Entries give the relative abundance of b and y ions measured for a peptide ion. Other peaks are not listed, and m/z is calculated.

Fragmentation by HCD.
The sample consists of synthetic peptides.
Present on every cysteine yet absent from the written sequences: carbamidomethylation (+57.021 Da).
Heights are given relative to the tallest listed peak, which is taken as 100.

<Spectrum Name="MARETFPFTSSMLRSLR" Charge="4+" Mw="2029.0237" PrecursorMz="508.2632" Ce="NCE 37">
<mzs>175.119 288.203 359.186 375.235 388.234 431.750 432.236 475.266 488.229 525.790 589.276 599.324 647.850 736.345 775.461 1050.572</mzs>
<intensities>26 2 7 8 2 5 7 24 4 100 37 85 78 42 2 2</intensities>
<annotation>"y1" "y2" "b3" "y3" "y6^2+" "y7^2+" "y11^3+" "y8^2+" "b4" "y9^2+" "b5" "y10^2+" "y11^2+" "b6" "y6" "y9"</annotation>
</Spectrum>

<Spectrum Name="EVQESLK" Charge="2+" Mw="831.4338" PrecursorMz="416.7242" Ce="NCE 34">
<mzs>147.113 229.118 260.197 347.229 476.271 604.330</mzs>
<intensities>100 4 22 44 33 40</intensities>
<annotation>"y1" "b2" "y2" "y3" "y4" "y5"</annotation>
</Spectrum>

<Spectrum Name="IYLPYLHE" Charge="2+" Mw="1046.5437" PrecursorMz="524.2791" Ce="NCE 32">
<mzs>277.155 285.119 329.663 386.205 398.203 487.292 561.267 650.355 658.320 771.404 934.467</mzs>
<intensities>82 72 17 4 25 2 12 3 100 49 14</intensities>
<annotation>"b2" "y2" "y5^2+" "y6^2+" "y3" "b4" "y4" "b5" "y5" "y6" "y7"</annotation>
</Spectrum>

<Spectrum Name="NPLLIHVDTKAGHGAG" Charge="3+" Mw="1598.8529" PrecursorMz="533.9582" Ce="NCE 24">
<mzs>147.076 204.098 212.103 325.187 344.711 349.683 438.271 451.758 456.730 469.215 502.282 525.260 551.355 581.802 638.344 688.414 694.886 698.358 698.888 743.412 813.385 902.509 912.453</mzs>
<intensities>2 2 20 29 5 76 10 5 12 12 5 44 2 61 100 5 66 7 7 20 10 10 7</intensities>
<annotation>"y2" "y3" "b2" "b3" "b6^2+" "y8^2+" "b4" "b8^2+" "y10^2+" "y6" "b9^2+" "y11^2+" "b5" "y12^2+" "y13^2+" "b6" "y14^2+" "y8" "b13^2+" "y15^2+" "y9" "b8" "y10"</annotation>
</Spectrum>